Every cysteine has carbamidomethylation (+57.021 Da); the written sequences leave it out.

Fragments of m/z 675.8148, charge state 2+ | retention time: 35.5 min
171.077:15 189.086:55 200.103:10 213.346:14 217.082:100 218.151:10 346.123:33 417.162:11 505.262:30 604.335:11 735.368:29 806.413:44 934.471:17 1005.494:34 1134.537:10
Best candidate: SEEAQAMVASEAK (confidence 0.99)
Formula: C54H91N15O23S; Precursor mass error: +1.3 ppm; Matched intensity: 93%; Bonds covered: 8 of 12; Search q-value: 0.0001; Stretches of unproven order: S1-E2, A9-E11, A12-K13
Fragment annotation: 217.082: b2 | 189.086: a2 | 806.413: y8 | 1005.494: y10 | 346.123: b3 | 505.262: y5 | 735.368: y7 | 934.471: y9 | 417.162: b4 | 604.335: y6 | 200.103: int AQ | 218.151: y2 | 1134.537: y11

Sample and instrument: Origin (species): Microbacterium sp. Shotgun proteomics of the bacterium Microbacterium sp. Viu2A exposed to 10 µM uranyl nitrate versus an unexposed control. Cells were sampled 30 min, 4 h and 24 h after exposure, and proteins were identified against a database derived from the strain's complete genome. Recorded for this sample: strain: Viu2A. The protease used was trypsin. The experiment used Q Exactive HF as its mass spectrometer.